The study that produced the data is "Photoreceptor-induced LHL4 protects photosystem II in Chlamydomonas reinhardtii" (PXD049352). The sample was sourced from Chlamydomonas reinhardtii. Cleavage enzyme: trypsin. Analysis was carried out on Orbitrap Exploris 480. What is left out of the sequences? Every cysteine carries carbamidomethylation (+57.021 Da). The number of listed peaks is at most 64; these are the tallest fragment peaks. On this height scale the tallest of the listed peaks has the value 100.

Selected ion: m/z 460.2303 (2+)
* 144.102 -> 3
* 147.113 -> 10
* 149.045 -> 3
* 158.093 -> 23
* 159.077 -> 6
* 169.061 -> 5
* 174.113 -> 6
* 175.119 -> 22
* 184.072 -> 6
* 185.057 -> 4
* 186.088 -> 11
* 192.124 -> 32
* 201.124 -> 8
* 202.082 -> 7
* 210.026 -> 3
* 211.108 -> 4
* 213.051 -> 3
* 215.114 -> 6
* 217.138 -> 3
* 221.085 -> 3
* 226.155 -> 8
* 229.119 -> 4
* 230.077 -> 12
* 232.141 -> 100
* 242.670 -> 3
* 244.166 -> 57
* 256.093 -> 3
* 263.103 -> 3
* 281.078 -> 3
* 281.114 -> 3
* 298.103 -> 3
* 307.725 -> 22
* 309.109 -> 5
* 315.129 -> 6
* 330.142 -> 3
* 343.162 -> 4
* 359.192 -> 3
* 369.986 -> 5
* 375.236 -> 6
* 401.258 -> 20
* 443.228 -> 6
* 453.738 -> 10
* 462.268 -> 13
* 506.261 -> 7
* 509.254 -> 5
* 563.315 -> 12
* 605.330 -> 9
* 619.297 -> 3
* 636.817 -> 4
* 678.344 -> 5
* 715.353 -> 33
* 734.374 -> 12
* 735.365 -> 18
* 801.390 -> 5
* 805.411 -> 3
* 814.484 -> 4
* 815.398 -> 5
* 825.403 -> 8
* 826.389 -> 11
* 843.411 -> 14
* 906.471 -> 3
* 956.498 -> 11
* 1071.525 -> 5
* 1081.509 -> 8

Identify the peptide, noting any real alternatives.
NAEVFDPK [0.99]

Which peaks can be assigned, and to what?
mz,ion
147.113,y1
158.093,a2
169.061,b2-NH3
186.088,b2
226.155,y2-H2O
244.166,y2
298.103,b3-NH3
315.129,b3
359.192,y3
506.261,y4
605.330,y5
734.374,y6
805.411,y7

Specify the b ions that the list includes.
b2 and b3.